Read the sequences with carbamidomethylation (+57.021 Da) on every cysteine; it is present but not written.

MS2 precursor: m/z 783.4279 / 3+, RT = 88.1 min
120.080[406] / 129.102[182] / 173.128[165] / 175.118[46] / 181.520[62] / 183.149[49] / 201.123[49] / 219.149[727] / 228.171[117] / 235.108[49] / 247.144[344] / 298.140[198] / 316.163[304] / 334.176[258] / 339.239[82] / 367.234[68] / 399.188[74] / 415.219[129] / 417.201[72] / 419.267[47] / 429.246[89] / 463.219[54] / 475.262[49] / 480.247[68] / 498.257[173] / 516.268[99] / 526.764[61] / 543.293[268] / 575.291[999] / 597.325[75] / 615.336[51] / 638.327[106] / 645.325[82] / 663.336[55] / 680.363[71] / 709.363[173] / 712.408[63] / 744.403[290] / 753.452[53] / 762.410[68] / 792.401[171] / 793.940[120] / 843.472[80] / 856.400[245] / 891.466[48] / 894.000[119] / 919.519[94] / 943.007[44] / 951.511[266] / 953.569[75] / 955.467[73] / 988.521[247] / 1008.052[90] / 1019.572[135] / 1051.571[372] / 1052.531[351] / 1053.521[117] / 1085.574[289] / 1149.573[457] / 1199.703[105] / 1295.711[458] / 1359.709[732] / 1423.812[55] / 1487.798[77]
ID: VFSIDTVVKPLPPVM[+15.9949]AYNVSR, 99%
Calculated mass: 2347.2610 Da | Error: +0.4 ppm | Explained intensity: 84% | Bond coverage: 16 of 20 | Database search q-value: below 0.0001 | From protein: Uncharacterized protein (KIW84_076220, A0A9D4VXI3) | Protein positions: 78-98 | Precursor neutral mass: 2347.262 Da | Residues whose order the peaks leave open: V1-F2, P10-L11, N18-S20
Assigned peaks: {"175.118": "y1", "475.262": "y4", "638.327": "y5", "709.363": "y6", "856.400": "y7", "955.467": "y8", "526.764": "y9++", "1149.573": "y10", "575.291": "y10++", "1359.709": "y12", "680.363": "y12++", "1487.798": "y13", "744.403": "y13++", "793.940": "y14++", "843.472": "y15++", "894.000": "y16++", "951.511": "y17++", "1008.052": "y18++", "1051.571": "y19++", "247.144": "b2", "334.176": "b3", "663.336": "b6", "762.410": "b7", "1199.703": "b11", "792.401": "y7-CH4SO", "891.466": "y8-CH4SO", "988.521": "y9-CH4SO", "1085.574": "y10-CH4SO", "543.293": "y10-CH4SO++", "1295.711": "y12-CH4SO", "1423.812": "y13-CH4SO", "712.408": "y13-CH4SO++", "919.519": "y17-CH4SO++", "943.007": "y17-NH3++", "1019.572": "y19-CH4SO++", "316.163": "b3-H2O", "429.246": "b4-H2O", "645.325": "b6-H2O", "219.149": "a2", "173.128": "int SI-CO", "201.123": "int SI", "228.171": "int VK", "235.108": "int FS", "339.239": "int KPL", "415.219": "int DTVV", "417.201": "int SIDT", "463.219": "int FSID", "120.080": "F immonium"}

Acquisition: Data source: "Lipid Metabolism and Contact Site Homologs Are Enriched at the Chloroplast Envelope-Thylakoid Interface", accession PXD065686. Sample from Lathyrus oleraceus. Recorded for this sample: material: chloroplast membrane fraction; extract: sucrose gradient membrane fraction, in-gel tryptic digest. Protein cleavage by trypsin. Spectra were acquired on Orbitrap Eclipse.